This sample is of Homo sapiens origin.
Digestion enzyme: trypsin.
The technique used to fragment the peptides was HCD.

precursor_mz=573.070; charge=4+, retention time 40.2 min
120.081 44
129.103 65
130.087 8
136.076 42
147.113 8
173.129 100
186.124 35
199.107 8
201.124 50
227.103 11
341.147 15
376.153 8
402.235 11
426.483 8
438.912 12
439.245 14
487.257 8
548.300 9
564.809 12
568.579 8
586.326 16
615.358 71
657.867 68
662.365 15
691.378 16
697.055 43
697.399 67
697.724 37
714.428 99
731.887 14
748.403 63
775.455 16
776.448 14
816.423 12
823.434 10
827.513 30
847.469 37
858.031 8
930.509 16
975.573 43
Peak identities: [(147.113, "y1 +K"), (402.235, "y4 +PGT"), (615.358, "y6 +GR"), (714.428, "y7 +V"), (827.513, "y8 +L"), (657.867, "y12 2+"), (438.912, "y12 3+"), (697.055, "y18 3+"), (201.124, "b2 +SL"), (748.403, "b6"), (847.469, "b7 +V"), (975.573, "b8 +K"), (439.245, "b11 3+ +PEN"), (731.887, "b12 2+ +F"), (662.365, "b17 3+"), (129.103, "y1-H2O"), (130.087, "y1-NH3"), (697.399, "y7-NH3"), (173.129, "a2"), (568.579, "parent-H2O 4+"), (199.107, "int PE-CO"), (227.103, "int PE"), (341.147, "int PEN"), (120.081, "imm. F"), (136.076, "imm. Y")]
Possible sequences: {"SLIYRDVKPENFLVGRPGTK": 0.90}
Formula: C104H169N29O29; Theoretical neutral mass: 2288.2641 Da; Bond coverage: 11 of 19; Source protein: Casein kinase I isoform gamma-2 (CSNK1G2, P78368); Location: 160-179; Residues whose order the peaks leave open: S1-L2, I3-D6, P9-N11, G15-R16, G18-T19